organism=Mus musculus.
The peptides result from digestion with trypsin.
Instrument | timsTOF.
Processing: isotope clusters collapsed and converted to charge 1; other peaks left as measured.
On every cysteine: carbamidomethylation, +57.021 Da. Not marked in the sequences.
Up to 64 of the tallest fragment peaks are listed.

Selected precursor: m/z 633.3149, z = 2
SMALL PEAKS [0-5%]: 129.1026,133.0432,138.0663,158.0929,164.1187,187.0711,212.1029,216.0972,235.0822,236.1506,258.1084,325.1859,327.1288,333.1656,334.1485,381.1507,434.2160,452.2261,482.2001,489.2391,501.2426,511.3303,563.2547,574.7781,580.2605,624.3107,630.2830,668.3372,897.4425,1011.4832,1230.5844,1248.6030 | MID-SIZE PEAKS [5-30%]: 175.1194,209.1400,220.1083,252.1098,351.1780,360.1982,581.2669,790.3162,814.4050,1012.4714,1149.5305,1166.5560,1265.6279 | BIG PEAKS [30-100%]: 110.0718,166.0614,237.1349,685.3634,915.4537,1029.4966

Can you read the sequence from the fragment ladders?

With a charge of 2+, the precursor at m/z 633.3149 amounts to 1264.615 Da as a neutral molecule.

The y ladder begins at 19.018 (water plus a proton) and is read from the C-terminus:
y1 175.1194: +156.1016 = R
y3 360.1982: +185.0788 = a gap that may be A + N, or G + Q (this step gives no order)
y4 489.2391: +129.0409 = E
y6 685.3634: +196.1243 = a gap that may be P + V (this step gives no order)
y7 814.4050: +129.0416 = E
y8 915.4537: +101.0487 = T
y9 1029.4966: +114.0429 = N
y10 1166.5560: +137.0594 = H
Subtracting the last y ion from MH+: 99.07 = V

b series, reading in from the N-terminus, initial value a proton (1.007):
b2 237.1349: +236.1276 = a gap that may be H + V (this step gives no order)
b3 351.1780: +114.0431 = N
b4 452.2261: +101.0481 = T
b5 581.2669: +129.0408 = E

What the steps support is VHNTE[196.1243 Da]E[185.0788 Da]R; they leave the rest open.

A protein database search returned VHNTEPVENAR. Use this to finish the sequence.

Gap 196.1243 -> PV (196.121)
Gap 185.0788 -> NA (185.080)
Whole peptide: calculated 1264.616 Da, measured 1264.615.

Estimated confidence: almost certain
Peak labels: 237.1349: b2, 1029.4966: y9, 685.3634: y6, 915.4537: y8, 110.0718: imm. H, 1166.5560: y10, 209.1400: a2, 351.1780: b3, 1265.6279: precursor, 1012.4714: y9-NH3, 814.4050: y7, 252.1098: internal HN, 175.1194: y1, 1149.5305: y10-NH3, 360.1982: y3, 581.2669: b5, 1011.4832: y9-H2O, 452.2261: b4, 574.7781: y10-H2O^2+, 482.2001: internal HNTE, 624.3107: precursor-H2O^2+, 563.2547: b5-H2O, 897.4425: y8-H2O, 216.0972: internal NT, 334.1485: b3-NH3, 434.2160: b4-H2O, 668.3372: y6-NH3, 333.1656: b3-H2O, 158.0929: y1-NH3, 489.2391: y4